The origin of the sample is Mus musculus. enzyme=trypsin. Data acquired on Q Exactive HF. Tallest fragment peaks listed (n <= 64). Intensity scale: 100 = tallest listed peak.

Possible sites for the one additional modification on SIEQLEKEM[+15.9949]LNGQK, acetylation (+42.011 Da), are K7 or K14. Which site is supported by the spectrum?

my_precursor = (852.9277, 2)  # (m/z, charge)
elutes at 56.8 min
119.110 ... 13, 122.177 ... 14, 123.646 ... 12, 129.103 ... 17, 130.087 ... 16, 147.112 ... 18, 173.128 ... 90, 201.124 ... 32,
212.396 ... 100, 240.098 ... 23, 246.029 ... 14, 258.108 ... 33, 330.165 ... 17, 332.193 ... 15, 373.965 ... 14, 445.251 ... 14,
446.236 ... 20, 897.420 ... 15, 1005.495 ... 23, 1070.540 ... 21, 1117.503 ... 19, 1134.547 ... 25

Checked against y1 at 147.112, y3 at 332.193 and y4 at 446.236: K7 fits, no fit for K14. The modified site is K7, giving SIEQLEK[+42.0106]EM[+15.9949]LNGQK.

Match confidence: 0.99
Fragment matches: 129.103 (y1-H2O) | 130.087 (y1-NH3) | 147.112 (y1) | 173.128 (a2) | 201.124 (b2) | 240.098 (internal EQ-H2O) | 258.108 (internal EQ) | 330.165 (b3) | 332.193 (y3) | 446.236 (y4) | 1005.495 (y8) | 1070.540 (y9-CH4SO) | 1134.547 (y9)